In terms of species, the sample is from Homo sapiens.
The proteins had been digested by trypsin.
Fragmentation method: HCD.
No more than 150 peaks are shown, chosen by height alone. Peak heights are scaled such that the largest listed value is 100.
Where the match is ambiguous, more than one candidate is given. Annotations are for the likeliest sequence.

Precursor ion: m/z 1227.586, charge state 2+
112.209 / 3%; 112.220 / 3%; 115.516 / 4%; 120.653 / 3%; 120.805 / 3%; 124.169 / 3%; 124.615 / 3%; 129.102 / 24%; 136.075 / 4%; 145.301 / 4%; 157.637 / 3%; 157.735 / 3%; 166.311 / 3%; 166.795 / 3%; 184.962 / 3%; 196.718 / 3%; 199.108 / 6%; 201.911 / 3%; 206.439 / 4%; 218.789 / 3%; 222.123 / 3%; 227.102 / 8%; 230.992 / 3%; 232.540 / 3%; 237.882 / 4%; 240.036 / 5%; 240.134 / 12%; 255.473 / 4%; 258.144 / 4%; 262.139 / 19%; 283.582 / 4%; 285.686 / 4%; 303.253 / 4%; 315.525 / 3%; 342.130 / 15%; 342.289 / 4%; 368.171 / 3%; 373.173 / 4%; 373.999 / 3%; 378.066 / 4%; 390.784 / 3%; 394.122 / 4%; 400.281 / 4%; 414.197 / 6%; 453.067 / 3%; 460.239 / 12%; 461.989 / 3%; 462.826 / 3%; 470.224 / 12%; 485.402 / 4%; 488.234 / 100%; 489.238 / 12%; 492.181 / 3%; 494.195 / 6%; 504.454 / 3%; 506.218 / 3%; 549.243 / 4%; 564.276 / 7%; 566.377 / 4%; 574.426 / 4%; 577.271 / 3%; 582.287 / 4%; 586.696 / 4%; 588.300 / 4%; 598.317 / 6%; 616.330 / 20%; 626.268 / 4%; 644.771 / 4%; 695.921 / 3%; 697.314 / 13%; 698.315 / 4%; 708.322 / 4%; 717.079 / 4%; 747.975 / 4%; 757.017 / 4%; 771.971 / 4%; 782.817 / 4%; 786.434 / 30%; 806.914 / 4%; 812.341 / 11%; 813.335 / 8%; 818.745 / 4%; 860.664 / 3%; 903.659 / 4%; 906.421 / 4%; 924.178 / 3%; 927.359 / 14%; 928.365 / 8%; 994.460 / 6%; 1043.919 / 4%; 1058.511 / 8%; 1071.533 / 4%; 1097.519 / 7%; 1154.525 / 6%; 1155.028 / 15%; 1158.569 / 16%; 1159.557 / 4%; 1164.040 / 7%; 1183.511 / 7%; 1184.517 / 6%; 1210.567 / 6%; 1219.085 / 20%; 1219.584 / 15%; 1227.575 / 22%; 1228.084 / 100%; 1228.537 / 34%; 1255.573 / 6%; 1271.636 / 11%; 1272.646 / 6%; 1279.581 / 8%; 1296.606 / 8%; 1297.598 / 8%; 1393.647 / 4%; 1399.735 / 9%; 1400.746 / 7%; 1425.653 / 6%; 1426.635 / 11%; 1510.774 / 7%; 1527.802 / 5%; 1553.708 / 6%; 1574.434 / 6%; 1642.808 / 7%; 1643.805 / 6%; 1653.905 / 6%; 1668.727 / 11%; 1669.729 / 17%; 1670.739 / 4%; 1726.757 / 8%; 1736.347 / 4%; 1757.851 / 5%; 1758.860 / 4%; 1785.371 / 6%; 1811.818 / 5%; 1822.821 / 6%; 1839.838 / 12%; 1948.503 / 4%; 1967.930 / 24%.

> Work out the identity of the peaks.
{"129.10": "y1-H2O", "199.11": "internal-PE-CO", "227.10": "internal-PE", "240.13": "internal-EK-H2O", "258.14": "internal-EK", "262.14": "y2", "342.13": "internal-PED", "373.17": "y3-H2O", "414.20": "internal-QDGI", "470.22": "y4-H2O", "488.23": "y4", "489.24": "y4 isotope", "564.28": "b5-H2O", "582.29": "b5", "598.32": "y5-H2O", "616.33": "y5", "697.31": "b6", "698.32": "b6 isotope", "786.43": "y7", "812.34": "b7", "927.36": "b8", "928.37": "b8 isotope", "1154.53": "b20^2", "1155.03": "b20^2 isotope", "1158.57": "y10", "1183.51": "b10", "1184.52": "b10 isotope", "1219.09": "precursor-NH3^2", "1219.58": "precursor-NH3^2 isotope", "1227.58": "precursor^2", "1271.64": "y11", "1272.65": "y11 isotope", "1279.58": "b11-NH3", "1296.61": "b11", "1297.60": "b11 isotope", "1399.74": "y12", "1400.75": "y12 isotope", "1425.65": "b12", "1510.77": "y13-NH3", "1527.80": "y13", "1553.71": "b13", "1642.81": "y14", "1643.81": "y14 isotope", "1668.73": "b14", "1669.73": "b14 isotope", "1670.74": "b14 2nd isotope", "1757.85": "y15", "1758.86": "y15 isotope"}

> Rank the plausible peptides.
[-17.0265]-QVEKNDDDQKIEQDGIKPEDK
Assignment confidence: secure, 99%

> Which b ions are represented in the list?
b5, b6, b7, b8, b10, b11, b12, b13, b14 and b20.

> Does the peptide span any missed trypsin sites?
Number missed: 2, directly after K4 and K10.